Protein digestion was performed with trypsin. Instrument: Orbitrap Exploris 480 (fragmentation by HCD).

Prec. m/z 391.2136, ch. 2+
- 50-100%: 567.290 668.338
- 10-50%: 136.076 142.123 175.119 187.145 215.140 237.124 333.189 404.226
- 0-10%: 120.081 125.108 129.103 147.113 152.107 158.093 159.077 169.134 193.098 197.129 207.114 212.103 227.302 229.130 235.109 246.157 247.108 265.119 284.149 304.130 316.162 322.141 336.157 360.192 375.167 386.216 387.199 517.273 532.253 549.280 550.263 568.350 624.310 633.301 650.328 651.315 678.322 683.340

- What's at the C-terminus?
  R = arginine.

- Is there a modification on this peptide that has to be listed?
  No, there is none to report.

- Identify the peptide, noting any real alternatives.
  ITYASAR
Confidence: 99%

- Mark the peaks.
  136.076 (Y immonium); 158.093 (y1-NH3); 159.077 (int. AS); 175.119 (y1); 187.145 (a2); 197.129 (b2-H2O); 207.114 (int. YA-CO); 215.140 (b2); 229.130 (y2-NH3); 235.109 (int. YA); 237.124 (int. TY-CO); 246.157 (y2); 247.108 (int. TY-H2O); 265.119 (int. TY); 284.149 (y5(2+)); 304.130 (int. YAS-H2O); 316.162 (y3-NH3); 322.141 (int. YAS); 333.189 (y3); 336.157 (int. TYA); 360.192 (b3-H2O); 386.216 (y4-H2O); 387.199 (y4-NH3); 404.226 (y4); 549.280 (y5-H2O); 550.263 (y5-NH3); 567.290 (y5); 650.328 (y6-H2O); 651.315 (y6-NH3); 668.338 (y6)

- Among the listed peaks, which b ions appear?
  b2.

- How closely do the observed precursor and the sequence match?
  The calculated m/z comes out at 391.2138, for an error of -0.5 ppm.

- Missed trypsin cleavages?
  There are none.